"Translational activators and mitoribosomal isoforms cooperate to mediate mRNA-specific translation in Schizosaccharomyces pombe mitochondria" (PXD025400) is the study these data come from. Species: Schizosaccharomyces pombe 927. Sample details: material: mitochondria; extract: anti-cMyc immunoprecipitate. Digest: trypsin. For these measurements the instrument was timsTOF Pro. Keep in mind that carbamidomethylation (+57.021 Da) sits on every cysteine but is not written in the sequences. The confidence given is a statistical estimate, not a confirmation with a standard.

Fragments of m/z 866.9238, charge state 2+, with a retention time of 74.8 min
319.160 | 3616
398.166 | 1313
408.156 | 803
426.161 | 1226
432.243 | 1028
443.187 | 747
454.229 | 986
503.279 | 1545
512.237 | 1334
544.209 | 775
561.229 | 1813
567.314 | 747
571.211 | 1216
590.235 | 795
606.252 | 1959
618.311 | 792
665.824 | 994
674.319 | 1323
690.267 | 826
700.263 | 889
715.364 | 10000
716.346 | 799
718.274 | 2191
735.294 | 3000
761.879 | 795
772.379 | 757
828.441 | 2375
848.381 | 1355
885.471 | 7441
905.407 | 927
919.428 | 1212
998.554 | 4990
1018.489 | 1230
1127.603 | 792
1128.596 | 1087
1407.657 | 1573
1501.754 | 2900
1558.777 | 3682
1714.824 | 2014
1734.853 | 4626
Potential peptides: {"SSGPNYEIGLPDAIDGK": 0.99}
Modified residues: none
Intensity explained: 69%
Bond coverage: 12 of 16
Species: Schizosaccharomyces pombe
Precursor neutral mass: 1731.833 Da
Order taken from the database: P4-N5, D15-K17
Fragment assignments:
* 319.16 = y3
* 426.16 = b5-NH3
* 432.24 = y4
* 443.19 = b5
* 503.28 = y5
* 512.24 = internal PDAID
* 606.25 = b6
* 618.31 = y6
* 674.32 = internal PNYEIG
* 715.36 = y7
* 718.27 = b7-NH3
* 735.29 = b7
* 828.44 = y8
* 848.38 = b8
* 885.47 = y9
* 905.41 = b9
* 998.55 = y10
* 1018.49 = b10
* 1127.60 = y11
* 1501.75 = y14
* 1558.78 = y15